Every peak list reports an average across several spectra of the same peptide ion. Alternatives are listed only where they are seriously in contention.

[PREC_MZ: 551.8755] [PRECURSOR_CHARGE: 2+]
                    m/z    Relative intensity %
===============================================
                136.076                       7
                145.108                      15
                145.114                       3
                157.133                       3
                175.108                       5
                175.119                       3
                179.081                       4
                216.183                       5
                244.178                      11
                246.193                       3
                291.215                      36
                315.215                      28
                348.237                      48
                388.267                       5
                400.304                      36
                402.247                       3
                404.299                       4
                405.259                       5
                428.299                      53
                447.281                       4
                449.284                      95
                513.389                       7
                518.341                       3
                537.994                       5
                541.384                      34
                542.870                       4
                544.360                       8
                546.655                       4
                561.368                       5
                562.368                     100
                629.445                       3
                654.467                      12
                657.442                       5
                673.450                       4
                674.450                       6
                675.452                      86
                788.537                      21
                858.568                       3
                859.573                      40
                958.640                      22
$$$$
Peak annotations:
  562.37 y4
  449.28 y3
  675.45 y5
  428.30 b3
  348.24 y2
  859.57 y7
  291.22 y1
  400.30 a3
  541.38 b4
  315.22 b2
  788.54 y6
  145.11 cleaved tag
  654.47 b5
  244.18 b1
  544.36 y4-H2O
  513.39 a4
  216.18 a1
  657.44 y5-H2O
  542.87 p-H2O++
Top candidate: (+144.10)-VAIILTGK(+144.10)
Probability: 0.99
Lower-ranked matches: none
Modifications: an iTRAQ 4-plex tag on the N-terminus and an iTRAQ 4-plex tag on K8
Theoretical neutral mass: 1101.7365 Da
Explained intensity: 86%
Order taken from the database: none

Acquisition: Species sampled: Plasmodium falciparum. Fragmentation was done with HCD.